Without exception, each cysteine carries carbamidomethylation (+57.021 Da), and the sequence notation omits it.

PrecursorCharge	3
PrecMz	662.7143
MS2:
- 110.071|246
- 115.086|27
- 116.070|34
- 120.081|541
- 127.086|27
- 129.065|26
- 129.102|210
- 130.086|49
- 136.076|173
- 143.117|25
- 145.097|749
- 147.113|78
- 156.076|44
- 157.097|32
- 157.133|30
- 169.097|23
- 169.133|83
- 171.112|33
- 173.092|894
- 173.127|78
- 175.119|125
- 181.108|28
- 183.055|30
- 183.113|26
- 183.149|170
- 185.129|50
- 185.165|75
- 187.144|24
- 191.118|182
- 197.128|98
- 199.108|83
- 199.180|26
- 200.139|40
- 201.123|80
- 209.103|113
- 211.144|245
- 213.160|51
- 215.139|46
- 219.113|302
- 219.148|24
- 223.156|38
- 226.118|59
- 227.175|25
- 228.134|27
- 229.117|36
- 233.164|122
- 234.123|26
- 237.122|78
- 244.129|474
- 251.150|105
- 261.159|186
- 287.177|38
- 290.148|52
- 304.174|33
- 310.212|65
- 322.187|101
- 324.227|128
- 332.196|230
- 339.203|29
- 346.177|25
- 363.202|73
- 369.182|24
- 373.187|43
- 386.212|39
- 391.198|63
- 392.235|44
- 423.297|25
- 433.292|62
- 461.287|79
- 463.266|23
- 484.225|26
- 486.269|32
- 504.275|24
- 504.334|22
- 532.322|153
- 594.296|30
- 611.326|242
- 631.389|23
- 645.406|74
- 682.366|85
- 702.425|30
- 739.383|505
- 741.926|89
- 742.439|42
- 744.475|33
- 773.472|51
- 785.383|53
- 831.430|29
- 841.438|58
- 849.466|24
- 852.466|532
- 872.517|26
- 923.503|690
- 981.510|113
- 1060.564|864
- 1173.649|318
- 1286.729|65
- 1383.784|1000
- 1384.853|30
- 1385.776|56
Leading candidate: TAAFLVPILHALGAPQGGPR (0.99)
Mods: none
Formula: C92H148N26O23
Calculated mass: 1985.1211 Da
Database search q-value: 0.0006
Neutral mass: 1985.121 Da
Order not fixed by the main ion series: T1-A2, P15-Q16, G17-P19
Peak assignments:
imm. H 110.071
imm. F 120.081
internal GA 129.065
internal LG-CO 143.117
a2 145.097
internal AL-CO 157.133
internal AP 169.097
internal VP-CO 169.133
internal LG 171.112
b2 173.092
y1 175.119
internal HA-CO 181.108
internal PI-CO 183.149
internal AL 185.129
internal LV-CO 185.165
internal AF-CO 191.118
internal VP 197.128
internal IL-CO 199.180
internal HA 209.103
internal PI 211.144
internal LV 213.160
internal AF 219.113
internal LH-CO 223.156
b3-H2O 226.118
internal IL 227.175
internal FL-CO 233.164
b3 244.129
internal LH 251.150
internal FL 261.159
internal AAF 290.148
internal LVP 310.212
internal LHA 322.187
internal PIL 324.227
internal AFL 332.196
internal LGAP 339.203
a4 363.202
b4-H2O 373.187
y4 386.212
b4 391.198
internal LVPI 423.297
internal PILH 461.287
b5-H2O 486.269
b10^2 532.322
y6-NH3 594.296
y6 611.326
internal PILHAL 645.406
y7 682.366
y8 739.383
y15^2 741.926
b18-NH3^2 849.466
y9 852.466
y10 923.503
y11 1060.564
y12 1173.649
y13 1286.729
y14 1383.784

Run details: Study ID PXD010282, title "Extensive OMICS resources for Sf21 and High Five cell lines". Species listed for the study: Spodoptera frugiperda and Trichoplusia ni. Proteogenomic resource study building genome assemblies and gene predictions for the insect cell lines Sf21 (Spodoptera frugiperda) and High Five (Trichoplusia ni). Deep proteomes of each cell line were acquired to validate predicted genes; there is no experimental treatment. Conditions of this sample: strain: Sf21; material: cells; extract: tryptic peptides, high pH reversed-phase prefractionated; method: MaxQuant Andromeda peak list, HCD FTMS. Protein cleavage by trypsin. Multiply charged fragments may be listed at their singly charged m/z, since the data were charge-deconvoluted.